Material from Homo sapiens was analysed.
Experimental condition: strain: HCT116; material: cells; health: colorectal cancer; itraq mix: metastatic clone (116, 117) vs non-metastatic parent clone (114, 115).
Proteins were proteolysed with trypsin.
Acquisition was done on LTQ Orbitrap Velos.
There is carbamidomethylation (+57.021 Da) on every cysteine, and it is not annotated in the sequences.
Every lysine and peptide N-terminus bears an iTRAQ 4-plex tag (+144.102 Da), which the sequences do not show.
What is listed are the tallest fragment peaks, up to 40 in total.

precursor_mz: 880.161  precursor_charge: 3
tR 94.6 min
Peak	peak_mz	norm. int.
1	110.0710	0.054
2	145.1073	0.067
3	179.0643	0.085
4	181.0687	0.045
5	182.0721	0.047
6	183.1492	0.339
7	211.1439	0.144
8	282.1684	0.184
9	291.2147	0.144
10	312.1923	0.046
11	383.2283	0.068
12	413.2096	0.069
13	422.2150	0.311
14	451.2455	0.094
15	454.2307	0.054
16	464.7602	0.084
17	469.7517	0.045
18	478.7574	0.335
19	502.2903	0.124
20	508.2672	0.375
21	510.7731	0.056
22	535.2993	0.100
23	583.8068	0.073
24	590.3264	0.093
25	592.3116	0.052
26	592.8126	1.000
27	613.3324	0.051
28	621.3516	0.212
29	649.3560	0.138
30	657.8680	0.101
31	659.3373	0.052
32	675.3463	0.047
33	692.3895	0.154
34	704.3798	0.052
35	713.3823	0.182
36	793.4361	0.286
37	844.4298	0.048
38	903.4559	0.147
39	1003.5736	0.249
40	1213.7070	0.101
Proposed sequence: HPPHTELLDLQPLPITALGCK
Conf.: 99%
Modifications: only the fixed ones
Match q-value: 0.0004
Source protein: Activating signal cointegrator 1 complex subunit 3 (ASCC3, Q8N3C0)
Protein positions: 1296-1316
Taxon: Homo sapiens
Observed mass: 2637.461 Da
Residues whose order the peaks leave open: P2-H4, T5-E6, P12-L13, P14-I15
Peaks accounted for:
ion	m/z
y1	291.2147
y2	451.2455
y3	508.2672
y4	621.3516
y5	692.3895
y6	793.4361
y8	1003.5736
y8++	502.2903
y10	1213.7070
b1	282.1684
b4	613.3324
b6++	422.2150
b7++	478.7574
b8++	535.2993
b9++	592.8126
b10++	649.3560
b11++	713.3823
b6-H2O++	413.2096
b7-H2O++	469.7517
b9-H2O++	583.8068
b11-H2O++	704.3798
int. PL-CO	183.1492
int. PL	211.1439
int. PIT	312.1923
int. PITA	383.2283
int. DLQP	454.2307
int. PPHTEL	675.3463
immonium H	110.0710